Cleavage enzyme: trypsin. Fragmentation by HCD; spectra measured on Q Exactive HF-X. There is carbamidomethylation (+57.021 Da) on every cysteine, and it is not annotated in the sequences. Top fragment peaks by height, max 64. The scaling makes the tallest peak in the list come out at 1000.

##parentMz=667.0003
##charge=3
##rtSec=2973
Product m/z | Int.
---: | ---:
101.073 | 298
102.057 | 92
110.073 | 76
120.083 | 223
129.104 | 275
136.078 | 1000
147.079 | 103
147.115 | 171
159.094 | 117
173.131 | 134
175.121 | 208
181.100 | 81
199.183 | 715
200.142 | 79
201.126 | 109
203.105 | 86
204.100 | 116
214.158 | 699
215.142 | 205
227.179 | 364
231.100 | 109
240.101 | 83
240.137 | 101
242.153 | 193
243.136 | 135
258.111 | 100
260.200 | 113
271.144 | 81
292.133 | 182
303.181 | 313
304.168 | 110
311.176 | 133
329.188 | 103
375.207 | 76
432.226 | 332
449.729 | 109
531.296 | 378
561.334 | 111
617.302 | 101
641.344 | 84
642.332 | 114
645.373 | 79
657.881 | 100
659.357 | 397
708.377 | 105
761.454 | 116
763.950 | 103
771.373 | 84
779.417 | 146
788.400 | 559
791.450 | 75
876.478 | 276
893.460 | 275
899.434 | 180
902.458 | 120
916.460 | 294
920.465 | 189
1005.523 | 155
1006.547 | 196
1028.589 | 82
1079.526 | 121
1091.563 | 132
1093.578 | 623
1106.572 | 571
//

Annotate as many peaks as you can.
y1 (175.12); y2 (303.18); y3 (432.23); y4 (531.30); y5 (659.36); y6 (788.40); y7 (916.46); y8 (1079.53); b7 (920.47); y5-H2O (641.34); y5-NH3 (642.33); y6-NH3 (771.37); y7-NH3 (899.43); y7-H2O^2+ (449.73); b2-H2O (240.14); b7-H2O (902.46); a1 (102.06); immonium Q (101.07); immonium F (120.08); immonium Y (136.08); immonium W (159.09)

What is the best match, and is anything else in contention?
{"EKEWFSLYQEQVEQR": "99%"}

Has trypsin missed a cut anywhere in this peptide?
The number of missed sites is 1: after K2.

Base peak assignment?
What appears at m/z 136.078 is immonium Y, namely the immonium ion of tyrosine.

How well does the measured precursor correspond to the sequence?
The m/z should be 666.9900 in theory, so the error is +15.4 ppm.

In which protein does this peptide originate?
Uncharacterized protein (RAK27_16430, A0AAW9K386, Carnobacterium maltaromaticum), residues 242 to 256.